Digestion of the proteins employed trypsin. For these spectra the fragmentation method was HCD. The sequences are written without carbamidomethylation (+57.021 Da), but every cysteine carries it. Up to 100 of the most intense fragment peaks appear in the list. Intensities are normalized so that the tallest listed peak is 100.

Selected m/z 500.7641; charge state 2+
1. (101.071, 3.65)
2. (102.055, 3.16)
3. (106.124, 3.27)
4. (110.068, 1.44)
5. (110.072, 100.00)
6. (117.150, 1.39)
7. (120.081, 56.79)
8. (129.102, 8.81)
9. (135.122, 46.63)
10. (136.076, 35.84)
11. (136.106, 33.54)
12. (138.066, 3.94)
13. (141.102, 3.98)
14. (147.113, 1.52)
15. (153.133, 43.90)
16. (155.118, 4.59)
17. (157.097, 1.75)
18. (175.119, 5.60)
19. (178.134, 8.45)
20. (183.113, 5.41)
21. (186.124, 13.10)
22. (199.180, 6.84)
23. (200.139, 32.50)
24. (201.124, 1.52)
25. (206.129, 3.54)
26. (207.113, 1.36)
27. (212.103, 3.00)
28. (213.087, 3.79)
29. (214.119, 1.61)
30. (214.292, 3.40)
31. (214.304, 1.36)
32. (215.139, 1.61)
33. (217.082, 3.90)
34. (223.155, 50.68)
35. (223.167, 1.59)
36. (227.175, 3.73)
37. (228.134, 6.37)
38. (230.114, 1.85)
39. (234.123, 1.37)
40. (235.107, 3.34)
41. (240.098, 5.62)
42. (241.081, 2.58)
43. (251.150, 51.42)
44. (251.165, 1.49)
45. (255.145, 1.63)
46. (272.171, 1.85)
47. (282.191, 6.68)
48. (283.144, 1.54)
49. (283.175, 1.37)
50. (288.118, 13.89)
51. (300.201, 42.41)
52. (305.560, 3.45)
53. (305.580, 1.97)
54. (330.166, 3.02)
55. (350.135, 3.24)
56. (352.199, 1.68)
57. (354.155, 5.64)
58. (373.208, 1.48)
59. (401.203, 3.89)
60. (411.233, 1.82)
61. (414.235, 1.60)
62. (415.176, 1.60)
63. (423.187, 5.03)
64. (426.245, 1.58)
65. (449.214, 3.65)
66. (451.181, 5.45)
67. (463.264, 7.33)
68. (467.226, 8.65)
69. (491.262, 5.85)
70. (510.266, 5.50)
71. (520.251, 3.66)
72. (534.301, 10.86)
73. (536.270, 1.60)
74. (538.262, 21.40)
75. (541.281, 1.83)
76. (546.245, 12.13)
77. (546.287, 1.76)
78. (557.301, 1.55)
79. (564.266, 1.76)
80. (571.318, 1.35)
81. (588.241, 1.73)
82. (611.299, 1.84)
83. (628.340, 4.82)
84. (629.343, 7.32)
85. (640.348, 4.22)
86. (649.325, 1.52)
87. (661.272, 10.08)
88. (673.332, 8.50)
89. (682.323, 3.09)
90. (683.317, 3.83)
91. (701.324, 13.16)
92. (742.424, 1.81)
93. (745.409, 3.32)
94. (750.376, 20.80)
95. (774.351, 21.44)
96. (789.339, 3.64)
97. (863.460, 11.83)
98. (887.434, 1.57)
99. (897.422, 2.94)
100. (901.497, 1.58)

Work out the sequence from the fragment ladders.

The precursor is at m/z 500.7641, its charge is 2+, and its neutral mass is 999.514 Da.

Beginning at water plus a proton (19.018), read the y ions from the C-terminus:
y1 153.133: +134.115 = K(+6.02)
y2 300.201: +147.068 = F
y3 463.264: +163.063 = Y
y4 534.301: +71.037 = A
y5 649.325: +115.024 = D
y6 750.376: +101.051 = T
y7 863.460: +113.084 = L/I
Delta (MH+ - last y): 137.06 = H

We read the b series from the N-terminus, starting from a proton (1.007):
b2 251.150: +250.143 = tentatively H + L/I, order unknown
b3 352.199: +101.049 = T
b4 467.226: +115.027 = D
b5 538.262: +71.036 = A
b6 701.324: +163.062 = Y
Last b ion to MH+ minus water: 281.19 = an open gap

The peptide in the match is HLTDAYFK(+6.02), at 999.512 Da by calculation. The steps do not tell L from I, so the letters chosen there are not shown by the ladders.

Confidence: 99%
Annotation:
153.133	y1
300.201	y2
463.264	y3
534.301	y4
649.325	y5
750.376	y6
863.460	y7
251.150	b2
352.199	b3
467.226	b4
538.262	b5
701.324	b6
135.122	y1-H2O
136.106	y1-NH3
282.191	y2-H2O
283.175	y2-NH3
449.214	b4-H2O
520.251	b5-H2O
683.317	b6-H2O
223.155	a2
510.266	a5
673.332	a6
207.113	int(AY-CO)
215.139	int(LT)
217.082	int(TD)
235.107	int(AY)
288.118	int(TDA)
330.166	int(LTD)
350.135	int(DAY)
401.203	int(LTDA)
451.181	int(TDAY)
110.072	H immonium
120.081	F immonium
136.076	Y immonium